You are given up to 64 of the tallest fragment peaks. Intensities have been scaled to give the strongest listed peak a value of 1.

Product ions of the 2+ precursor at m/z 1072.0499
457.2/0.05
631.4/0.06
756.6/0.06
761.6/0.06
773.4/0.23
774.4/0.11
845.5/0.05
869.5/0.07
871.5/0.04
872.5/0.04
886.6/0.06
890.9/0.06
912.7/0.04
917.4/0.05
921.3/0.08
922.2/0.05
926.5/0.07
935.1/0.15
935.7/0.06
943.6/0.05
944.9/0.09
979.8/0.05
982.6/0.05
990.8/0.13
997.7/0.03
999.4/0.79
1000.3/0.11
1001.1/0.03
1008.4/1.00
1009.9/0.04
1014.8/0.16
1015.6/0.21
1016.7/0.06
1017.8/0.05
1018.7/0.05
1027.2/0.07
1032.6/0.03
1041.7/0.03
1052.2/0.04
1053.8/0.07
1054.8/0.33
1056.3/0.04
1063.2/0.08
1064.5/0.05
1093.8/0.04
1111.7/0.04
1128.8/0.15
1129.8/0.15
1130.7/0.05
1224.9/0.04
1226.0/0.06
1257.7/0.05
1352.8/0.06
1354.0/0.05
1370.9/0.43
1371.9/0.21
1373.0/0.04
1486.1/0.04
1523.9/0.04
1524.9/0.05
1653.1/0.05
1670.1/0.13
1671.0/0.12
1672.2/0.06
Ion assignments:
| m/z | ion |
|---|---|
| 1008.4 | y18++ |
| 999.4 | b18++ or y18-H2O++ |
| 1370.9 | y12 |
| 773.4 | b7 |
| 1015.6 | b9 |
| 1371.9 | y12 13C |
| 1014.8 | y9 |
| 1129.8 | b10 |
| 935.1 | b17++ |
| 1128.8 | y10 |
| 1670.1 | y15 |
| 1671.0 | y15 13C |
| 774.4 | b7 13C |
| 1063.2 | p-H2O++ |
| 869.5 | b8-NH3 |
| 761.6 | y7 |
| 1016.7 | b9 13C |
| 886.6 | b8 |
| 1352.8 | y12-H2O |
| 1653.1 | y15-NH3 |
| 1130.7 | b10 13C |
| 1486.1 | y13 |
Proposed sequence: KGC(cam)QPSDIENPRGSQTIKK (0.99)
Formula: C88H151N29O31S
Calculated monoisotopic mass: 2142.0852 Da
Mass error: +0.0 ppm
Organism: Mus musculus
Residues whose order the peaks leave open: G2-Q4, P5-S6, P11-R12, G13-I17

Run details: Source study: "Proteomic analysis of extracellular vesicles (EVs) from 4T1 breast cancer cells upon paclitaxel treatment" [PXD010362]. The sample material stems from Mus musculus. Recorded for this sample: strain: 4T1; material: extracellular vesicles; treatment: paclitaxel; time: 72 h; medium: EV-depleted medium with 5% FBS. Acquisition instrument: LTQ Orbitrap Elite. MS2 resolution: low (0.5 m/z tolerance).